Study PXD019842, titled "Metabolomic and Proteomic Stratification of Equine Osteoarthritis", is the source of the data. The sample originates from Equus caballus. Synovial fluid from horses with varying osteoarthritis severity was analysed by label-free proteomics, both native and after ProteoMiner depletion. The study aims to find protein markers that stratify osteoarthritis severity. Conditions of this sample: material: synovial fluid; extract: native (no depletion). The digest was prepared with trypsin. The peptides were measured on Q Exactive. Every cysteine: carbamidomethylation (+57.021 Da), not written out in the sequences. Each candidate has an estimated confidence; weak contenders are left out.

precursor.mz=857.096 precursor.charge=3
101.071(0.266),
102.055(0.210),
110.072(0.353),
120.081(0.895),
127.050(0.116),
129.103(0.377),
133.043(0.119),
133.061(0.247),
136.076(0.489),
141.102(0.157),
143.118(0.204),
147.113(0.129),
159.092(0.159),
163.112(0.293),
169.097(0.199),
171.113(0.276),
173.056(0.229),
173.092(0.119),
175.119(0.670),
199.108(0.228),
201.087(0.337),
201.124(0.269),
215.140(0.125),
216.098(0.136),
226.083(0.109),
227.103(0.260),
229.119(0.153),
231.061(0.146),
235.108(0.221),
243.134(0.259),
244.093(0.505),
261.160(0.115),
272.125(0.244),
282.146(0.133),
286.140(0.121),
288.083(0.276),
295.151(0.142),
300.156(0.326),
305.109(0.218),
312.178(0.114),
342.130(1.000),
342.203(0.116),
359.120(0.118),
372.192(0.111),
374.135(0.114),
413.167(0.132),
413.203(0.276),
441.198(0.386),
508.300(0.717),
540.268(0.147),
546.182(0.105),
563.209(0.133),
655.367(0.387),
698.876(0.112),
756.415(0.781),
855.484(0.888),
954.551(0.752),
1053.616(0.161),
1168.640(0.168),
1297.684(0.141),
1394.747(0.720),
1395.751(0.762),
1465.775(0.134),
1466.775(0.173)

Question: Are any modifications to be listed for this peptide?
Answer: None.

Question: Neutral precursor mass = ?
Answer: Computed: 2568.266 Da. Method: (m/z − 1.00728) × 3.

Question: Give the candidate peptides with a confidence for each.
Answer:
* GDDQFLEVAEAPEDVVVTFPVHR (high, 99%)

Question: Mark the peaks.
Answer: Q immonium 101.071; E immonium 102.055; H immonium 110.072; F immonium 120.081; int(AP-CO) 141.102; int(VA-CO) 143.118; int(AP) 169.097; int(VA) 171.113; b2 173.056; int(AE-CO) 173.092; y1 175.119; int(PE-CO) 199.108; int(AE) 201.087; int(VT) 201.124; int(LE-CO) 215.140; int(DQ-CO) 216.098; int(PE) 227.103; int(EV) 229.119; int(DD) 231.061; int(LE) 243.134; int(DQ) 244.093; int(FL) 261.160; int(AEA) 272.125; int(EVA-H2O) 282.146; b3 288.083; y2-NH3 295.151; int(EVA) 300.156; y2 312.178; int(PED) 342.130; int(LEV) 342.203; int(DDQ) 359.120; int(APED) 413.167; int(PEDV) 441.198; y4 508.300; int(PEDVV) 540.268; b5-NH3 546.182; b5 563.209; y5 655.367; y6 756.415; y7 855.484; y8 954.551; y9 1053.616; y10 1168.640; y11 1297.684; y12 1394.747; y12 iso1 1395.751; y13 1465.775; y13 iso1 1466.775

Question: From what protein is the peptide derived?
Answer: Alpha-1-B glycoprotein (A1BG, F6VJR6), residues 157 to 179.